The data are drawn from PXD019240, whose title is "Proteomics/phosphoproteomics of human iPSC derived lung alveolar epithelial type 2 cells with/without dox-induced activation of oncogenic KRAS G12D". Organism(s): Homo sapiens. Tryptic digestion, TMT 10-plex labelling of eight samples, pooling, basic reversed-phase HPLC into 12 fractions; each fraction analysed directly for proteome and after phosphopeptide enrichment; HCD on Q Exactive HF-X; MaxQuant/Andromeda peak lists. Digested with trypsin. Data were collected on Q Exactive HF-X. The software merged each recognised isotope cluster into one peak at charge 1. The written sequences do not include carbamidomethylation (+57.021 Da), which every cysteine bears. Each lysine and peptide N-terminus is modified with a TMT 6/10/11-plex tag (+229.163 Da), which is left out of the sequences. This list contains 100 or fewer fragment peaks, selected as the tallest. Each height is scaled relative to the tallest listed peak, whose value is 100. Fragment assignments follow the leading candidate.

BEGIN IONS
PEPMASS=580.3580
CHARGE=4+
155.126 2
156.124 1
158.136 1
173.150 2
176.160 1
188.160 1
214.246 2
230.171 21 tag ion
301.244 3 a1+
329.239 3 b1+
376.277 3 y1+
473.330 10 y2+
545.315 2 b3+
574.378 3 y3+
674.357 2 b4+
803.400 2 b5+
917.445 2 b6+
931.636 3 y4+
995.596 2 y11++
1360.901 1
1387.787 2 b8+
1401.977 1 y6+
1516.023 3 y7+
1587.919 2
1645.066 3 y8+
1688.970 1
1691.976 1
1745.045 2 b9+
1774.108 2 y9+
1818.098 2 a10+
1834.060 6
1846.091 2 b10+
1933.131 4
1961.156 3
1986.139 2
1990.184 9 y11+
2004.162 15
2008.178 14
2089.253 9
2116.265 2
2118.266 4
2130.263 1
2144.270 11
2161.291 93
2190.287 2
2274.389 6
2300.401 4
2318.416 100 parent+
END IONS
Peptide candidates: {"VSEEENLKKTPK": "99%"}
Modifications: only the fixed ones
Formula: C92[13C]16H184N20[15N]4O30
Theoretical neutral mass: 2317.4028 Da
Mass error: +0.0 ppm
Matched intensity: 49%
Bond coverage: 9 of 11
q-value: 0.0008
Source protein: RRP15-like protein (RRP15, Q9Y3B9)
Position in protein: 10-21
Organism: Homo sapiens
Precursor neutral mass: 2317.403 Da
Stretches of unproven order: S2-E3, L7-K8